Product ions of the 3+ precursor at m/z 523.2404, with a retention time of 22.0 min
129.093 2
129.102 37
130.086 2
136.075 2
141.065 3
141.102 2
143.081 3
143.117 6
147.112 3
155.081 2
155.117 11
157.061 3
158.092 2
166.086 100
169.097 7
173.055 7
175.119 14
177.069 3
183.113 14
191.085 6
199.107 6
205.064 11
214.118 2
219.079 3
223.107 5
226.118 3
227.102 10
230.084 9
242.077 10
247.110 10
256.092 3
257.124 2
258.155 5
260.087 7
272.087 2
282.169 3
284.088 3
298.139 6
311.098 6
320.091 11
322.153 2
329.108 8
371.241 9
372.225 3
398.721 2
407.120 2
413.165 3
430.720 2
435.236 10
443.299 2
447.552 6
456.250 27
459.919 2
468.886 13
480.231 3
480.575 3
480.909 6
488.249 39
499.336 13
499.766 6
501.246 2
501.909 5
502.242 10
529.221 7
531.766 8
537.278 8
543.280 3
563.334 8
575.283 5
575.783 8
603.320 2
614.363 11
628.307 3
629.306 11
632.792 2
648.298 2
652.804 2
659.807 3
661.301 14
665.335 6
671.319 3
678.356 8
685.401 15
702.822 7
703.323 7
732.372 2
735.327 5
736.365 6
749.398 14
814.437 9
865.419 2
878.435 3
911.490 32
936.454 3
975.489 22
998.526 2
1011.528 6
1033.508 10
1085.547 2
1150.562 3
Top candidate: VM(+15.99)GDSSPEADKLM(+15.99)R [99%]
Modified residues: oxidation on M2 and oxidation on M13 | Elemental formula: C62H106N18O25S2 | Mass error: -1.5 ppm | Matched intensity: 48% | Cleavages seen: 12 of 13 | Protein match: Thioredoxin domain-containing protein (PANT1444_LOCUS9304, A0A7S0HKB6) | Protein positions: 97-110 | Order taken from the database: V1-M2
What each peak is: 158.092 y1-NH3, 175.119 y1, 183.113 b2-CH4SO, 242.077 int GDS-H2O, 247.110 b2, 258.155 y2-CH4SO, 260.087 int GDS, 282.169 y4++, 298.139 int PEA, 320.091 int M(+15.99)GD, 322.153 y2, 371.241 y3-CH4SO, 407.120 int M(+15.99)GDS, 413.165 int PEAD, 430.720 y7-H2O++, 435.236 y3, 456.250 y8-CH4SO++, 488.249 y8++, 499.336 y4-CH4SO, 499.766 y9-CH4SO++, 501.909 p-CH4SO+++, 529.221 b6-CH4SO, 531.766 y9++, 543.280 y10-CH4SO++, 563.334 y4, 575.283 y10++, 614.363 y5-CH4SO, 629.306 y12-CH4SO++, 632.792 y11++, 661.301 y12++, 678.356 y5, 685.401 y6-CH4SO, 732.372 y6-NH3, 749.398 y6, 814.437 y7-CH4SO, 878.435 y7, 911.490 y8-CH4SO, 975.489 y8, 998.526 y9-CH4SO, 1085.547 y10-CH4SO

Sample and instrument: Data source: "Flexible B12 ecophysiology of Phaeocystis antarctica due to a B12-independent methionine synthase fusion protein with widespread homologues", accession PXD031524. This one is from Phaeocystis antarctica. The proteins underwent trypsin digestion. Run on Q Exactive.